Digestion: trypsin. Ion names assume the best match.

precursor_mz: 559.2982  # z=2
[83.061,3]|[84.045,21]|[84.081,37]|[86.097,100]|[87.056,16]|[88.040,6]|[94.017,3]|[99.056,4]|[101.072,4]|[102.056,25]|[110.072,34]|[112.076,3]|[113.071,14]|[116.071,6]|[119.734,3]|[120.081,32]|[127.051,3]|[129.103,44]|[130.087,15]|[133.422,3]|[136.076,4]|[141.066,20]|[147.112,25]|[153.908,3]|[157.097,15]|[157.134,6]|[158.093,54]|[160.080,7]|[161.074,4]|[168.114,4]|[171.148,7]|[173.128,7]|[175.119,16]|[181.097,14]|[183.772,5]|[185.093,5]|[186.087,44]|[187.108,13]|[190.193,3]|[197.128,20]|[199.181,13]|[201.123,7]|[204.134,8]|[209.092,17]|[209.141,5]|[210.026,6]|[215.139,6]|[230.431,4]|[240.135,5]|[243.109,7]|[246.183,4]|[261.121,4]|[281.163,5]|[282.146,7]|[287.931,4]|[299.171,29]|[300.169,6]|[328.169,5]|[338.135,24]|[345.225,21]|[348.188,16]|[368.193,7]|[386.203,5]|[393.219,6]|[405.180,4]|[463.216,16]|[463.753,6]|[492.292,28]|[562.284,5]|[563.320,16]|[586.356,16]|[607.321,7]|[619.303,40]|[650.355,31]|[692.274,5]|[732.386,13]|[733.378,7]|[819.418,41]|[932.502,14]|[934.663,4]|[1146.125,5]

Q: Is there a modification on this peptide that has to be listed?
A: Modifications to report: none.

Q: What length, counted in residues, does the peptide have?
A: Peptide length = 12 residues.

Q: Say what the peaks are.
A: 147.112 y1 +K, 204.134 y2 +G, 348.188 y4 +GS, 463.216 y5 +D, 562.284 y6 +V, 619.303 y7 +G, 732.386 y8 +L, 819.418 y9 +S, 932.502 y10 +L, 186.087 b2 +NA, 299.171 b3 +L, 386.203 b4 +S, 129.103 y1-H2O, 130.087 y1-NH3, 187.108 y2-NH3, 281.163 b3-H2O, 282.146 b3-NH3, 368.193 b4-H2O, 87.056 a1, 158.093 a2, 157.097 internal GV, 173.128 internal LS-CO, 201.123 internal LS, 84.081 imm. K-NH3, 86.097 imm. L/I, 88.040 imm. D

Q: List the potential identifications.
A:
#1 NALSLGVDGSGK | 99%

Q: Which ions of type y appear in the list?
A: y1, y2, y4, y5, y6, y7, y8, y9 and y10.

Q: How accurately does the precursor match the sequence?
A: That is an error of +3.9 ppm, since the calculated m/z is 559.2960.

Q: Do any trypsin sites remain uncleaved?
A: None.